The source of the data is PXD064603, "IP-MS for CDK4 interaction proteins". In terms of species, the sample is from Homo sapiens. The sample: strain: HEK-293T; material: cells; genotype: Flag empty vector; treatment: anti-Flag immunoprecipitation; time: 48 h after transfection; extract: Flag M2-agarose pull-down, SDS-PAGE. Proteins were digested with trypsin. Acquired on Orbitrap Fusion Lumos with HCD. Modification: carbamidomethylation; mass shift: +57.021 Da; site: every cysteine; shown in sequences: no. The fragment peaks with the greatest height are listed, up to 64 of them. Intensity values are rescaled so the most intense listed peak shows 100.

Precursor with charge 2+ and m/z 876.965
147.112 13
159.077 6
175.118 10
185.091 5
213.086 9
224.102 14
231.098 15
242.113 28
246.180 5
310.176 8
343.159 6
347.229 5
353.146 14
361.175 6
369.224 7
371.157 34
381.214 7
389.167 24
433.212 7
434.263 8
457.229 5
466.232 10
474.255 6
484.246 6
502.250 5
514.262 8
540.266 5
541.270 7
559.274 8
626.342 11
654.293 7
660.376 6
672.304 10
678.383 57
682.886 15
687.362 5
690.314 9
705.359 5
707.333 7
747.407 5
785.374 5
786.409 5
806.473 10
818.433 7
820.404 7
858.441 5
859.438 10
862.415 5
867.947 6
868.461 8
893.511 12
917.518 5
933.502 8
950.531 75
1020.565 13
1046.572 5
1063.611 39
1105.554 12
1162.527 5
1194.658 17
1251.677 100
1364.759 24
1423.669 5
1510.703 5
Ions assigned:
147.112  y1
159.077  b2
213.086  internal TE-H2O
231.098  internal TE
242.113  b3-H2O
246.180  y2
347.229  y3
361.175  a4
371.157  b4-H2O
389.167  b4
433.212  internal PFST
434.263  y4
474.255  a5
484.246  b5-H2O
502.250  b5
559.274  b6
626.342  y12++
660.376  y6-H2O
672.304  b7-H2O
678.383  y6
682.886  y13++
690.314  b7
747.407  y14++
806.473  y7
868.461  precursor-NH3++
893.511  y8
933.502  y9-NH3
950.531  y9
1063.611  y10
1194.658  y11
1251.677  y12
1364.759  y13
Peptide call: GTTEIGMIGSKPFSTVK
Posterior probability: 99%
Backbone bonds with an ion: 14 of 16
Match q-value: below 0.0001
Measured neutral mass: 1751.915 Da
Order taken from the database: G1-T2, P12-F13